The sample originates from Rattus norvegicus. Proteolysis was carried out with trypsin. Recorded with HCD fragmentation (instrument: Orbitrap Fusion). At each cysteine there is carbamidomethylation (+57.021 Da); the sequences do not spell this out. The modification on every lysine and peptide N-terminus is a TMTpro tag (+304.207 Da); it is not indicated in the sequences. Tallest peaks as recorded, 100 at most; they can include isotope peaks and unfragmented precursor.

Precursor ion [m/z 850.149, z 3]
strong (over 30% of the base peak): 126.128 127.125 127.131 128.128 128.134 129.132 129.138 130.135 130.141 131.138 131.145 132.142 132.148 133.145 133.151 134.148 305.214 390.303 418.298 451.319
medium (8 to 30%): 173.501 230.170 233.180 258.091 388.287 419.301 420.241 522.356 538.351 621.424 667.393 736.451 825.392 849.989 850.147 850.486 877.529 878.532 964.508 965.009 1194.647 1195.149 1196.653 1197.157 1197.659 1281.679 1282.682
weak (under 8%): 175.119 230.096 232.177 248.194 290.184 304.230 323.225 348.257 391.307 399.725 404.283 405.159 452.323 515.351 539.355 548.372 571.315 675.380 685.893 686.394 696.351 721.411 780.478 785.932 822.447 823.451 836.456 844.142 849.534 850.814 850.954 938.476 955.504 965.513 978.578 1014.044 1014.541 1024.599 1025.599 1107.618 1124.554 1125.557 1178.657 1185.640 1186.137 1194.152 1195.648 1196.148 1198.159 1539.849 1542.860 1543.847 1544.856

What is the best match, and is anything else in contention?
- DFEELKAEEIDVAK 0.99

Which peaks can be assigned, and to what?
134.148 is reporter ion | 132.142 is reporter ion | 127.131 is reporter ion | 129.138 is reporter ion | 127.125 is reporter ion | 131.145 is reporter ion | 128.128 is reporter ion | 130.135 is reporter ion | 133.151 is reporter ion | 132.148 is reporter ion | 126.128 is reporter ion | 130.141 is reporter ion | 128.134 is reporter ion | 131.138 is reporter ion | 305.214 is cleaved tag | 129.132 is reporter ion | 451.319 is y1 | 133.145 is reporter ion | 850.147 is parent+++ | 850.486 is parent+++ isotope | 964.508 is b11++ | 522.356 is y2 | 420.241 is b1 | 621.424 is y3 | 736.451 is y4 | 825.392 is b4 | 965.009 is b11++ isotope | 785.932 is b8++ | 685.893 is b6++ | 938.476 is b5 | 850.814 is parent+++ 2nd isotope | 696.351 is b3 | 721.411 is b7++ | 1178.657 is y8 | 1014.044 is b12++ | 955.504 is b11-H2O++ | 1107.618 is y7 | 452.323 is y1 isotope | 1014.541 is b12++ isotope | 844.142 is parent-H2O+++ | 686.394 is b6++ isotope | 978.578 is y6 | 965.513 is b11++ 2nd isotope
Likely interfering peptide: IPCFPIESK, charge 2, m/z 849.99; its peaks: 515.351 is b2 | 538.351 is y2 | 667.393 is y3 | 675.380 is b3 | 780.478 is y4 | 822.447 is b4 | 877.529 is y5 | 1024.599 is y6 | 1281.679 is y8